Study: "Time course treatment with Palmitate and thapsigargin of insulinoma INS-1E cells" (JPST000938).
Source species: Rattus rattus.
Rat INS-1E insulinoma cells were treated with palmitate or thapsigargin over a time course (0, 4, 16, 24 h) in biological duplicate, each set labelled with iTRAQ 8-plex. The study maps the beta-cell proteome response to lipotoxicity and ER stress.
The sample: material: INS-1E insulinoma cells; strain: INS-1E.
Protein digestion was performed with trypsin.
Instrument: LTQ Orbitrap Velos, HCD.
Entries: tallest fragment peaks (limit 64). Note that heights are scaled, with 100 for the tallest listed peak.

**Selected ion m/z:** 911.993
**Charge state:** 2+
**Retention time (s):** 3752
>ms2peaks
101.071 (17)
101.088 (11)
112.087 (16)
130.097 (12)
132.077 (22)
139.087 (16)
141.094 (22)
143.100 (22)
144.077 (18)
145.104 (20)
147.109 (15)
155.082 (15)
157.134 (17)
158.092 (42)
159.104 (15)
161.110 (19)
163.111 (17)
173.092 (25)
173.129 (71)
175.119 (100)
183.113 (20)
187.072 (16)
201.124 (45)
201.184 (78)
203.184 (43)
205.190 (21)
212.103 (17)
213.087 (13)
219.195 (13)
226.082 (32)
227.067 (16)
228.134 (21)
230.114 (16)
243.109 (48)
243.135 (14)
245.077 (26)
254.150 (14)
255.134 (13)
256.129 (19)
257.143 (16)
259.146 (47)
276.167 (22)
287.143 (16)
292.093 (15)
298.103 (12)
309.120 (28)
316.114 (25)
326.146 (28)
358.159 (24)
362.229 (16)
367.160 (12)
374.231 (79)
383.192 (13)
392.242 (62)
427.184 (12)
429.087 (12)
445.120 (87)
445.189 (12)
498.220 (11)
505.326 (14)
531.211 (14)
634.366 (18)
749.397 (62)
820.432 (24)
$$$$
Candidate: [iTRAQ8plex]-SLEDALNQTATVTR (confidence 0.99)
PTMs: an iTRAQ 8-plex tag on the N-terminus
Formula: C69[13C]7H131N22[15N]O28
Intensity explained: 26%
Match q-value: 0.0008
Source protein: MICOS complex subunit Mic60 (Immt, Q3KR86)
Order not shown by the fragments: L6-V12
Annotation: 175.119 -> y1+, 276.167 -> y2+, 392.242 -> b1+, 505.326 -> b2+, 634.366 -> b3+, 749.397 -> b4+, 820.432 -> b5+, 158.092 -> y1-NH3+, 298.103 -> int. EDA-H2O, 316.114 -> int. EDA, 358.159 -> int. LED, 101.071 -> immonium Q, 112.087 -> immonium R-NH3